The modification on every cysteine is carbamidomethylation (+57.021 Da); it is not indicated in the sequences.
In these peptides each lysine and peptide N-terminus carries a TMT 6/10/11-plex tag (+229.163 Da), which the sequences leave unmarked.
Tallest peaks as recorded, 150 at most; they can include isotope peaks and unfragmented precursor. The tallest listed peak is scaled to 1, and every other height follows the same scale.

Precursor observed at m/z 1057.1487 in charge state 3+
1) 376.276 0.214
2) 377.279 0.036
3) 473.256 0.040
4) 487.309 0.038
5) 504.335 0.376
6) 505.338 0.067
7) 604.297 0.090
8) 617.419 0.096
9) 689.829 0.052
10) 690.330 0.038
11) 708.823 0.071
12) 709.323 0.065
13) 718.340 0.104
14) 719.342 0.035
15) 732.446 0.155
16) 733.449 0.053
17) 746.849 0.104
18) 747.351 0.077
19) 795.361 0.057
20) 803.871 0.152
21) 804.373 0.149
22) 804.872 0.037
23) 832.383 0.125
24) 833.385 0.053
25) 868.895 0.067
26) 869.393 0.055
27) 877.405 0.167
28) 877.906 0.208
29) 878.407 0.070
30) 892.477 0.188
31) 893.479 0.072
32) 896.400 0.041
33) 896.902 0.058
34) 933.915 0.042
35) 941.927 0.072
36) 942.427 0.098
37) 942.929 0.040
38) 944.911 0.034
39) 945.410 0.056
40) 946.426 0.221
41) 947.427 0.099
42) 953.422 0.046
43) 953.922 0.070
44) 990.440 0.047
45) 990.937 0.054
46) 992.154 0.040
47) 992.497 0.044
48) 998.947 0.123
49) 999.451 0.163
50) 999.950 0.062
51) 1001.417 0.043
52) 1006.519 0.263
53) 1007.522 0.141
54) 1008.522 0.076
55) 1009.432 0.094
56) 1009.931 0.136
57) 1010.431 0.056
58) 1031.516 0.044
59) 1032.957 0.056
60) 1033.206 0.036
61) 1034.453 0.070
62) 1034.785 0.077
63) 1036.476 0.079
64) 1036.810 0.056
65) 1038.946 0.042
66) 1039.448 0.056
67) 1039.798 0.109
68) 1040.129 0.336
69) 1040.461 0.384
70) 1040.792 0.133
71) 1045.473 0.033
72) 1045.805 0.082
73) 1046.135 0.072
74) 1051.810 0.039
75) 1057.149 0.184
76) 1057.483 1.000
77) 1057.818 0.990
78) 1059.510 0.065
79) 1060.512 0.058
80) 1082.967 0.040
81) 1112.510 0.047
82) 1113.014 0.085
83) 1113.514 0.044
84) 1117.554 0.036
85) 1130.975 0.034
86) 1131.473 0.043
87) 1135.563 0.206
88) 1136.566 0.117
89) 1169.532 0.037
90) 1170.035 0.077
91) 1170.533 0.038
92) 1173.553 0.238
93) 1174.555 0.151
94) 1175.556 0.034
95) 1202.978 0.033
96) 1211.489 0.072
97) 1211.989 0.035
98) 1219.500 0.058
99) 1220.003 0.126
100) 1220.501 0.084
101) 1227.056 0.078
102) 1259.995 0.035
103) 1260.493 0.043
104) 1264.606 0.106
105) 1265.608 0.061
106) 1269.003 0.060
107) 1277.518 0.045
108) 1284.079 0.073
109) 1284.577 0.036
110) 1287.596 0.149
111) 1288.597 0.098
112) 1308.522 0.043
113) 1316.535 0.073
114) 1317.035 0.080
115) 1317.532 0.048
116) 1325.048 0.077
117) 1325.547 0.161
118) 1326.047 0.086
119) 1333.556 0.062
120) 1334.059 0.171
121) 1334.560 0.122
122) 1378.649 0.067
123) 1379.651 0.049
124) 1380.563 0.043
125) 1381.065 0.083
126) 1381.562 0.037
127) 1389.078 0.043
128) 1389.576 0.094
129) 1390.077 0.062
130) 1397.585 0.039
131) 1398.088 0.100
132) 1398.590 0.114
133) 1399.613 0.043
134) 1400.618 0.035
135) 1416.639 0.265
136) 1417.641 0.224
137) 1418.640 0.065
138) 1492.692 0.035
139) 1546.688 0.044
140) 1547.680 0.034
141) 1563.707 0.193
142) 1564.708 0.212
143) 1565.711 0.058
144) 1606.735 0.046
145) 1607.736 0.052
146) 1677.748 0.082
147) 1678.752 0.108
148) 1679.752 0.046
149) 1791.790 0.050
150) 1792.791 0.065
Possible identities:
1) NEMNNNLNNEFNNNEENCDIQK (almost certain)
Chemical formula: C122[13C]8H203N37[15N]2O49S2 | Calculated monoisotopic mass: 3168.4242 Da | Precursor mass error: +0.0 ppm | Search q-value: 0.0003 | Organism: Plasmodium falciparum | Residues whose order the peaks leave open: N1-E2
Identified fragments: 376.276 -> y1, 377.279 -> y1 13C, 473.256 -> b2, 487.309 -> y2-NH3, 504.335 -> y2, 505.338 -> y2 13C, 604.297 -> b3, 617.419 -> y3, 689.829 -> y9++, 690.330 -> y9++ 13C, 718.340 -> b4, 719.342 -> b4 13C, 732.446 -> y4, 733.449 -> y4 13C, 746.849 -> y10++, 747.351 -> y10++ 13C, 795.361 -> y11-NH3++, 803.871 -> y11++, 804.373 -> y11++ 13C, 804.872 -> y11++ 13C2, 832.383 -> b5, 833.385 -> b5 13C, 868.895 -> y12-NH3++, 869.393 -> y12-NH3++ 13C, 877.405 -> y12++, 877.906 -> y12++ 13C, 878.407 -> y12++ 13C2, 892.477 -> y5, 893.479 -> y5 13C, 941.927 -> y13++, 942.427 -> y13++ 13C, 942.929 -> y13++ 13C2, 946.426 -> b6, 947.427 -> b6 13C, 990.440 -> y14-NH3++, 990.937 -> y14-NH3++ 13C, 998.947 -> y14++, 999.451 -> y14++ 13C, 999.950 -> y14++ 13C2, 1006.519 -> y6, 1007.522 -> y6 13C, 1008.522 -> y6 13C2, 1031.516 -> a7, 1057.149 -> precursor+++, 1059.510 -> b7, 1060.512 -> b7 13C, 1112.510 -> y16++, 1113.014 -> y16++ 13C, 1113.514 -> y16++ 13C2, 1117.554 -> y7-H2O, 1135.563 -> y7, 1136.566 -> y7 13C, 1169.532 -> y17++, 1170.035 -> y17++ 13C, 1170.533 -> y17++ 13C2, 1173.553 -> b8, 1174.555 -> b8 13C, 1175.556 -> b8 13C2, 1264.606 -> y8, 1265.608 -> y8 13C, 1287.596 -> b9, 1288.597 -> b9 13C, 1378.649 -> y9, 1379.651 -> y9 13C, 1399.613 -> b10-NH3, 1400.618 -> b10-NH3 13C, 1416.639 -> b10, 1417.641 -> b10 13C, 1418.640 -> b10 13C2, 1492.692 -> y10, 1546.688 -> b11-NH3, 1547.680 -> b11-NH3 13C, 1563.707 -> b11, 1564.708 -> b11 13C, 1565.711 -> b11 13C2, 1606.735 -> y11, 1607.736 -> y11 13C, 1677.748 -> b12, 1678.752 -> b12 13C, 1679.752 -> b12 13C2, 1791.790 -> b13, 1792.791 -> b13 13C

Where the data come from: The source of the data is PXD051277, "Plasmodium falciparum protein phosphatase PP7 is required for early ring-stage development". Organism: Plasmodium falciparum 3D7. Conditions of this sample: strain: 3D7 DiCre PP7-HA:loxP; material: schizonts (saponin-lysed parasite pellet); medium: RPMI 1640 with Albumax II in human erythrocytes; extract: SMOAC phosphopeptide enrichment, basic reversed-phase fractionation; tmt channels: vehicle (DMSO) vs rapamycin-induced PP7 disruption, 5 each; fraction: fraction 4. Digested with trypsin. Fragmentation was carried out by CID, with Orbitrap Eclipse as the instrument.